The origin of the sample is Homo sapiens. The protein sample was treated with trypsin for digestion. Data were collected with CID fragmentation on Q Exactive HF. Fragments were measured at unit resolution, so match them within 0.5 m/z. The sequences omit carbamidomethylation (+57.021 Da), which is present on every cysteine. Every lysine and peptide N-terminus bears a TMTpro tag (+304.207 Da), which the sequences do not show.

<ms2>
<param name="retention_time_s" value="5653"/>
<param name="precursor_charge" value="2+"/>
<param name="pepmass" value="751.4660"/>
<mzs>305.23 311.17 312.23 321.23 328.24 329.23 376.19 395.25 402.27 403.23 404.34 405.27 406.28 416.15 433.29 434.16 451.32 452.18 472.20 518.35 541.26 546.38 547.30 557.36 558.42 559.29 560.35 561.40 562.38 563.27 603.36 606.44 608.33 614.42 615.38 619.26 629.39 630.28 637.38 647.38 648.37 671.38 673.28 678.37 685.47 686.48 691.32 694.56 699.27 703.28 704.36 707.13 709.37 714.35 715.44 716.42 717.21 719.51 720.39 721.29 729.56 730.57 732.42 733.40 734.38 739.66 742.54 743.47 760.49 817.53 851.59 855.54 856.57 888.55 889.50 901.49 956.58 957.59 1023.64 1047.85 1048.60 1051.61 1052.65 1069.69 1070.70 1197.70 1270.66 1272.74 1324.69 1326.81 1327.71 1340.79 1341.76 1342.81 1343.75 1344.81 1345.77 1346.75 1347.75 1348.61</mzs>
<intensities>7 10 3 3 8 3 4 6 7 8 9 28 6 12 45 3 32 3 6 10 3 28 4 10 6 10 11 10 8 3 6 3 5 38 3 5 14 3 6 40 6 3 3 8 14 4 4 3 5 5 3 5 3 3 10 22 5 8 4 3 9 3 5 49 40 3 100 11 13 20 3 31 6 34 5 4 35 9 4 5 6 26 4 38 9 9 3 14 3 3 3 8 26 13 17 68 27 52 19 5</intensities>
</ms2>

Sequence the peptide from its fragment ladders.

Precursor neutral mass is 1500.917 Da (m/z 751.4660, charge state 2+).

y series, read from the C-terminus, starting from water plus a proton (19.018):
y1 451.32: +432.30 = K(+304.21)
y2 614.42: +163.10 = Y
y3 685.47: +71.05 = A
y5 855.54: +170.07 = a gap, perhaps A + V, or G + L/I
y6 956.58: +101.04 = T
y7 1069.69: +113.11 = L/I
Taking the last y ion from MH+ leaves 432.23 = Q with the terminal +304.21

b ions read from the N-terminal end; the starting point is a proton (1.007):
b1 433.29: +432.28 = Q with the terminal +304.21
b2 546.38: +113.09 = L/I
b3 647.38: +101.00 = T
b4 760.49: +113.11 = L/I
b5 817.53: +57.04 = G
b6 888.55: +71.02 = A
b7 1051.61: +163.06 = Y
Gap between the last b ion and the whole peptide (MH+, less water): 432.30 = K(+304.21)

Match = QLTLGAYK, mass (calc.) = 1500.916 Da. These steps cannot tell L from I.

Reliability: near certain, 99%
Peaks accounted for:
mz,ion
433.29,b(1)
647.38,b(3)
614.42,y(2)
1069.69,y(7)
956.58,y(6)
888.55,b(6)
451.32,y(1)
855.54,y(5)
546.38,b(2)
405.27,a(1)
1051.61,b(7)
817.53,b(5)
685.47,y(3)
629.39,b(3)-H2O
760.49,b(4)
518.35,a(2)
1070.70,y(7) isotope
957.59,y(6) isotope
648.37,b(3) isotope
856.57,y(5) isotope
889.50,b(6) isotope
1023.64,a(7)
547.30,b(2) isotope
686.48,y(3) isotope
630.28,b(3)-H2O isotope
434.16,b(1) isotope
452.18,y(1) isotope
615.38,y(2) isotope